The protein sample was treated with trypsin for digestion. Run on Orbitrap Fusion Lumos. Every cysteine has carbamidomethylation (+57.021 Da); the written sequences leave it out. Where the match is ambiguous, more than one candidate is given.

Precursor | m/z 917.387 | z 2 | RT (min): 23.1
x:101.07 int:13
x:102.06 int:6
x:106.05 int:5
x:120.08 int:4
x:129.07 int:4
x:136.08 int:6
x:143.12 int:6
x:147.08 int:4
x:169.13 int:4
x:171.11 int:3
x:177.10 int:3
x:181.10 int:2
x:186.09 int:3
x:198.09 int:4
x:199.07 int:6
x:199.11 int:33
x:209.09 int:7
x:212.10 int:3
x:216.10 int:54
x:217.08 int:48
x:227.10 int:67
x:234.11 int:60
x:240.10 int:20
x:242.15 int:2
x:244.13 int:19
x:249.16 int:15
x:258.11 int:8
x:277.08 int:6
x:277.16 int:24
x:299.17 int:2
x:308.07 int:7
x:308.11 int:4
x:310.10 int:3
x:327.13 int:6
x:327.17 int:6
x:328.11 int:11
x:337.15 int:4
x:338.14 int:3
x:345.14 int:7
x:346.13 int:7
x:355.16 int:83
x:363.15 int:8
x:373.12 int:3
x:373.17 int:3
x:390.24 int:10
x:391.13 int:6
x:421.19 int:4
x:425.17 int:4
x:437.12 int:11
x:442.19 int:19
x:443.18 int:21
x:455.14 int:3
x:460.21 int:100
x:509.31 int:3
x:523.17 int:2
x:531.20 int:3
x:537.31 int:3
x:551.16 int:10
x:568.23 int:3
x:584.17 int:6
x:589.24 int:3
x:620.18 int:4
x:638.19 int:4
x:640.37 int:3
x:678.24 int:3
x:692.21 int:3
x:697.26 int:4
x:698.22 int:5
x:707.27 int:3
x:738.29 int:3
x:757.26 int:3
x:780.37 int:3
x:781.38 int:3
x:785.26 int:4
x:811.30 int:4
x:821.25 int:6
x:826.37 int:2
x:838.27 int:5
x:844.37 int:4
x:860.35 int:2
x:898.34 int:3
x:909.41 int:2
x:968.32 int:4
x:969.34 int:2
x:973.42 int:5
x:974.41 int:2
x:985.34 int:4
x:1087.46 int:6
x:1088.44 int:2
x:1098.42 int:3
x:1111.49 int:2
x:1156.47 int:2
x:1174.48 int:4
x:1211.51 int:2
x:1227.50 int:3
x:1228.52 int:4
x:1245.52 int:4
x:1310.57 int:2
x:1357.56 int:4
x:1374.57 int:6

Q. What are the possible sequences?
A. YLLFCM[+15.9949]ENSAEPEQS (99%)

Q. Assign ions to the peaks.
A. imm. Q = 101.07, imm. E = 102.06, y1 = 106.05, imm. F = 120.08, imm. Y = 136.08, int EP-CO = 199.11, int EP-H2O = 209.09, y2-H2O = 216.10, y2-NH3 = 217.08, int EP = 227.10, y2 = 234.11, int EQ-H2O = 240.10, a2 = 249.16, int EQ = 258.11, int M[+15.9949]E = 277.08, b2 = 277.16, int CM[+15.9949] = 308.07, int FC = 308.11, int PEQ-H2O = 337.15, y3-H2O = 345.14, y3-NH3 = 346.13, int PEQ = 355.16, y3 = 363.15, b3 = 390.24, int M[+15.9949]EN = 391.13, int LFC = 421.19, int CM[+15.9949]E = 437.12, y4-H2O = 442.19, y4-NH3 = 443.18, int FCM[+15.9949] = 455.14, y4 = 460.21, a4 = 509.31, b4 = 537.31, int CM[+15.9949]EN = 551.16, int LFCM[+15.9949] = 568.23, y5 = 589.24, b6-H2O = 826.37, b6 = 844.37, b7 = 973.42, b8 = 1087.46, b9-H2O = 1156.47, b9 = 1174.48, b10-H2O = 1227.50, b10-NH3 = 1228.52, b10 = 1245.52, b11-CH4SO = 1310.57, b11-NH3 = 1357.56, b11 = 1374.57

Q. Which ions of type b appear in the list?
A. b2, b3, b4, b6, b7, b8, b9, b10 and b11.

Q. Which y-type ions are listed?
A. y1, y2, y3, y4 and y5.

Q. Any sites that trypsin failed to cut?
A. None present.

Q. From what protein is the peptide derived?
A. Beta-lactoglobulin (LGB, P02754, Bos taurus), residues 118 to 132.